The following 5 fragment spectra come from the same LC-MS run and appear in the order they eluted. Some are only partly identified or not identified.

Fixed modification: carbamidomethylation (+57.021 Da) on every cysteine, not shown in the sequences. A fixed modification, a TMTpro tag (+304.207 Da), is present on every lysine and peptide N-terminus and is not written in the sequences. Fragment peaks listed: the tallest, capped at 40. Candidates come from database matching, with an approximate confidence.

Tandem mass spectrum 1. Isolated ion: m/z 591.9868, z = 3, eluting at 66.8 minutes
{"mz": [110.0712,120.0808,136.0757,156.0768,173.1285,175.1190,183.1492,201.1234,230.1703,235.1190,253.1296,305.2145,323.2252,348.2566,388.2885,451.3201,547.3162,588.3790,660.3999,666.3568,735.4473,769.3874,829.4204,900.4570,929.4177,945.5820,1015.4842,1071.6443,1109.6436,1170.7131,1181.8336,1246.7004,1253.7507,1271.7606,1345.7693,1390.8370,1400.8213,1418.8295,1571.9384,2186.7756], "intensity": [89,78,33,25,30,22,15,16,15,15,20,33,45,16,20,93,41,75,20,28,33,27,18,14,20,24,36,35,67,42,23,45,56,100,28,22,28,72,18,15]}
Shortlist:
- QNIVDAYGIGTYR [90%]
Interpreted peaks:
y1	175.1190
y6	666.3568
y7	829.4204
y8	900.4570
y9	1015.4842
b2	547.3162
b3	660.3999
imm. Y	136.0757
tag ion	305.2145

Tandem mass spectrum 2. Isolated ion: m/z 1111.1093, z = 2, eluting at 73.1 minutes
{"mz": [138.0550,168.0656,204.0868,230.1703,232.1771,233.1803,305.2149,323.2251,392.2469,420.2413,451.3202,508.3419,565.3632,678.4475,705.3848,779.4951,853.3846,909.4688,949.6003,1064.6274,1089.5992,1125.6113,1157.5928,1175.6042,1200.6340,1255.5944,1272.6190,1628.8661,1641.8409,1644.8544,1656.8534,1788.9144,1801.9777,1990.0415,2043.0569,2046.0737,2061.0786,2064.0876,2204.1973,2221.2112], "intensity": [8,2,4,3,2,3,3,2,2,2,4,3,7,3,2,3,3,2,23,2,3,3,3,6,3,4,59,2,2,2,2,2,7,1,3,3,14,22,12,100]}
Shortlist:
- DREGFFTN[Deamidated]GLTLGGK [99%]
Interpreted peaks:
y1	451.3202
y2	508.3419
y3	565.3632
y4	678.4475
y5	779.4951
y7	949.6003
y8	1064.6274
y14	1801.9777
b1	420.2413
b3	705.3848
b5	909.4688
b7	1157.5928
b8	1272.6190
b12	1656.8534
b8-NH3	1255.5944
a1	392.2469
a12	1628.8661
prec	2221.2112
tag ion	305.2149

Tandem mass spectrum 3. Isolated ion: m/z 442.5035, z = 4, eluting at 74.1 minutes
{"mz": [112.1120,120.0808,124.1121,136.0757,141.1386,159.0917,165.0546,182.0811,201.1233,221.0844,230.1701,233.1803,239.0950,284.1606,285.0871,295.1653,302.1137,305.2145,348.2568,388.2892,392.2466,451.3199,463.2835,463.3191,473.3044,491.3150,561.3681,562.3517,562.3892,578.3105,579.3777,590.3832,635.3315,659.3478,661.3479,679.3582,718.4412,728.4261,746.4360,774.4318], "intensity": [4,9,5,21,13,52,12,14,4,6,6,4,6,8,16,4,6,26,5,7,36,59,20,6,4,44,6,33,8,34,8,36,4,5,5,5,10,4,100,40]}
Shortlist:
- SADTLWD[Dehydrated]IQK [65%]
- SADT[Dehydrated]LWDIQK [15%]
- another sequence or form [20%]
Same sequence; the site is what is uncertain.
Interpreted peaks (first sequence):
y1	451.3199
y2	579.3777
b1	392.2466
b2	463.2835
b3	578.3105
b4	679.3582
y2-H2O	561.3681
y2-NH3	562.3517
b4-H2O	661.3479
b5-H2O	774.4318
imm. W	159.0917
tag ion	305.2145

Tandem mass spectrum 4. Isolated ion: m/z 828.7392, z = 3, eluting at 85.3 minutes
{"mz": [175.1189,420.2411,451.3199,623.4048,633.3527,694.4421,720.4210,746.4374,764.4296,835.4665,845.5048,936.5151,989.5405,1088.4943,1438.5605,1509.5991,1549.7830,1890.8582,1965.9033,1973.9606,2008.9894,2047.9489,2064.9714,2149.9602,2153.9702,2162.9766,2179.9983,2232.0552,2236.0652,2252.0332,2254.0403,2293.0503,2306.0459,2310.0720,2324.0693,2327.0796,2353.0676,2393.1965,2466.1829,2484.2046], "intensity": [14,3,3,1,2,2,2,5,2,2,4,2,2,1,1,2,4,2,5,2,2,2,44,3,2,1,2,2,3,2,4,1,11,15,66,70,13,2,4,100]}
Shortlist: no peptide assigned

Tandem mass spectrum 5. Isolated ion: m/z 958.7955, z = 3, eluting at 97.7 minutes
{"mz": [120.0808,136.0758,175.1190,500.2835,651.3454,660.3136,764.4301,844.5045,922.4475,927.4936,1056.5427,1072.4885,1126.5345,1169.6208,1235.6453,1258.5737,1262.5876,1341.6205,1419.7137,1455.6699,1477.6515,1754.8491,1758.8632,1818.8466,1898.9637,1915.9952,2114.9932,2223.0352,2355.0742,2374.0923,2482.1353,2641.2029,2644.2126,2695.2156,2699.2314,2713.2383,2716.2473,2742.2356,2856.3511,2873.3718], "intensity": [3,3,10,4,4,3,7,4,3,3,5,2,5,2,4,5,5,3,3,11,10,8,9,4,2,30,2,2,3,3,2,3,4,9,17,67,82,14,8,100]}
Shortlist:
- SQMIYEIIDNSQGFYVCPVER with a sodium ion in place of a proton (+21.982 Da); the site is not settled [90%]
Interpreted peaks:
y1	175.1190
y4	500.2835
y5	660.3136
y7	922.4475
y9	1126.5345
y11	1341.6205
y12	1455.6699
y15	1818.8466
y19	2355.0742
b3	651.3454
b4	764.4301
b5	927.4936
b6	1056.5427
b7	1169.6208
b9	1419.7137
imm. F	120.0808
imm. Y	136.0758

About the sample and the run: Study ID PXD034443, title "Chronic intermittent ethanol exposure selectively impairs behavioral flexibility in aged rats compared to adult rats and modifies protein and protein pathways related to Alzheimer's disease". Material from Rattus norvegicus was analysed. The sample: material: hippocampus; time: aged (70 weeks old at start); tmt mix: ethanol gavage and water gavage rats; fraction: 4. The protease here was trypsin. The measurements were made on Q Exactive HF.